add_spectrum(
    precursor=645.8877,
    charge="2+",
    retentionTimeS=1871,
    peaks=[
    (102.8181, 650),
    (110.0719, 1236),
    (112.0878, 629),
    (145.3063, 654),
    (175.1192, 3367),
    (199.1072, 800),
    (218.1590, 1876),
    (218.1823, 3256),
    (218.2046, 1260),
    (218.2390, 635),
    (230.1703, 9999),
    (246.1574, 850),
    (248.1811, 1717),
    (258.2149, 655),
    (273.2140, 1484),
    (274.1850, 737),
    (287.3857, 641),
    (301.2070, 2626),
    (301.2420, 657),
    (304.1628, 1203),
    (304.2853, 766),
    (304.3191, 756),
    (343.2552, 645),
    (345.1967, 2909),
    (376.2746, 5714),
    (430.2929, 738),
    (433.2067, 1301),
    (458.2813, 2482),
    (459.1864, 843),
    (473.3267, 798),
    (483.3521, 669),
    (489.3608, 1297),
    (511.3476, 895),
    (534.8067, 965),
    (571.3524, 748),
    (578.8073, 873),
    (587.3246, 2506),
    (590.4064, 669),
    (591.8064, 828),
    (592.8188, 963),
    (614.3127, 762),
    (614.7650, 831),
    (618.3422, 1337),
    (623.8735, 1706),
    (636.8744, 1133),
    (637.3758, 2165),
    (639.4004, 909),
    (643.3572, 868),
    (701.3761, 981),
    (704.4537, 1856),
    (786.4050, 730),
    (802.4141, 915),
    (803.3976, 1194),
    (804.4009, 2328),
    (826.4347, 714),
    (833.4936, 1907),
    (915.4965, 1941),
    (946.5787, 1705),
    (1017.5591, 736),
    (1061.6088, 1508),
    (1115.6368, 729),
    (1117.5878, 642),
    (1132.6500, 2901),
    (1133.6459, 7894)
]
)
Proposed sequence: (+229.16)-DLENTLK(+229.16)
ID confidence: secure, 99%
Modifications: a TMT 6/10/11-plex tag on the N-terminus and a TMT 6/10/11-plex tag on K7
Formula: C51[13C]8H101N11[15N]2O18
Theoretical neutral mass: 1289.7597 Da
Intensity explained: 37%
Backbone bonds with an ion: 6 of 6
Matched peaks: 230.1703 -> intact tag | 345.1967 -> b1 | 376.2746 -> y1 | 458.2813 -> b2 | 489.3608 -> y2 | 587.3246 -> b3 | 590.4064 -> y3 | 636.8744 -> precursor-H2O²⁺ | 637.3758 -> precursor-NH3²⁺ | 704.4537 -> y4 | 802.4141 -> b5 | 833.4936 -> y5 | 915.4965 -> b6 | 946.5787 -> y6

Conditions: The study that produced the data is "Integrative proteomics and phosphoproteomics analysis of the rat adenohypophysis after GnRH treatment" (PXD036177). Sample from Rattus norvegicus. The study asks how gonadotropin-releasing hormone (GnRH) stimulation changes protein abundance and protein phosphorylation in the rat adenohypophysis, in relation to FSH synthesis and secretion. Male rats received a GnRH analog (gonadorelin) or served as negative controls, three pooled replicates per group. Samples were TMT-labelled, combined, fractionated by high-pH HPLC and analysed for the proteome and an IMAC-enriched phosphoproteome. Sample details: material: adenohypophysis; multiplexed conditions: negative control and GnRH (gonadorelin) treated. Protease used: trypsin. The mass spectrometer used was Q Exactive HF, with HCD as the fragmentation method.